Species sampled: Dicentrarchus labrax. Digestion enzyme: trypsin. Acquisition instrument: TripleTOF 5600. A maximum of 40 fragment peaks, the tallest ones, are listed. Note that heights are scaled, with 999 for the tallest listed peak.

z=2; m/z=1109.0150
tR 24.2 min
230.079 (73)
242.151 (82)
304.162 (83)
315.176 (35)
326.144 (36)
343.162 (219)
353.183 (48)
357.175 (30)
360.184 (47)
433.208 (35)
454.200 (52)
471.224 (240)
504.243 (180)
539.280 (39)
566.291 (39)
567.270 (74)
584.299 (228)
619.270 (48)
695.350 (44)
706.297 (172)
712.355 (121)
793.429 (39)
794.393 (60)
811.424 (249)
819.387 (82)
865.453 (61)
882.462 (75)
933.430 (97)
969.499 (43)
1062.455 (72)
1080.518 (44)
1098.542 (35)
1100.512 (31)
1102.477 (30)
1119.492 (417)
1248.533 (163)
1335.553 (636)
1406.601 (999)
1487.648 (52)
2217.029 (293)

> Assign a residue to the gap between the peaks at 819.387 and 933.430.
Delta = 114.043; match: asparagine (N) (residue mass 114.043).

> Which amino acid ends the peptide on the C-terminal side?
Arginine, R.

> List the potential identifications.
NDLQLQVASEGENLSDAEER [very high, 99%]

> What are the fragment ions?
1406.601 [y13] | 1335.553 [y12] | 1119.492 [y10] | 2217.029 [p] | 811.424 [b7] | 471.224 [b4] | 584.299 [b5] | 343.162 [b3] | 504.243 [y4] | 706.297 [y6] | 1248.533 [y11] | 712.355 [b6] | 933.430 [y8] | 304.162 [y2] | 819.387 [y7] | 242.151 [int LQ] | 882.462 [b8] | 567.270 [b5-NH3] | 230.079 [b2] | 1062.455 [y9] | 865.453 [b8-NH3] | 794.393 [b7-NH3] | 454.200 [b4-NH3] | 1487.648 [y14-H2O] | 619.270 [y5] | 695.350 [b6-NH3] | 1080.518 [b10-H2O] | 969.499 [b9] | 566.291 [b5-H2O] | 793.429 [b7-H2O] | 433.208 [y3] | 1098.542 [b10] | 1100.512 [p-NH3++] | 357.175 [int DLQ] | 1102.477 [y10-NH3]

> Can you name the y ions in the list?
y2, y3, y4, y5, y6, y7, y8, y9, y10, y11, y12 and y13.

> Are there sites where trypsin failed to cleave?
Missed sites: 0.